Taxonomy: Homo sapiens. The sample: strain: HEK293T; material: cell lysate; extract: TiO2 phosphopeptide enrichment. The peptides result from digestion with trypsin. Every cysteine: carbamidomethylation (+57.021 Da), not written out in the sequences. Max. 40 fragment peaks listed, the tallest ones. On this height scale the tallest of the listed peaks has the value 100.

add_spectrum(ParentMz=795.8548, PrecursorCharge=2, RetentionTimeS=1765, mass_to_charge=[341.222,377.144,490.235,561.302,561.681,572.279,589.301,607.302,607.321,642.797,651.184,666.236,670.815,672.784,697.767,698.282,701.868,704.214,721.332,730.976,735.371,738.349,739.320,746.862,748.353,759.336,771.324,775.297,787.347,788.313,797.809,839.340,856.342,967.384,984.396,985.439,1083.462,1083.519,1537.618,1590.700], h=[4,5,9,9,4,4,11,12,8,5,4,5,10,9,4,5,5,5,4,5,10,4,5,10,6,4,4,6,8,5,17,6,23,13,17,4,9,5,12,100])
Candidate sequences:
  SYGSLVQSACS(+79.97)PVR - high
Modifications: phosphorylation on S11
Theoretical neutral mass: 1589.6909 Da
Precursor mass error: +2.6 ppm
Share of listed intensity explained: 62%
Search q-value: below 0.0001
Source protein: LysM and putative peptidoglycan-binding domain-containing protein 1 (LYSMD1, Q96S90)
Organism: Homo sapiens
Neutral mass: 1589.695 Da
Stretches of unproven order: S1-Y2, G3-L5, S8-A9, C10-R14
Identified fragments: 341.222 int LVQ, 377.144 b4-18, 490.235 b5-18, 589.301 b6-18, 607.302 b6, 670.815 y12^2, 698.282 y5, 735.371 b7, 746.862 parent-98^2, 787.347 parent-17^2, 856.342 y7, 967.384 y8-17, 984.396 y8, 1083.462 y9, 1590.700 parent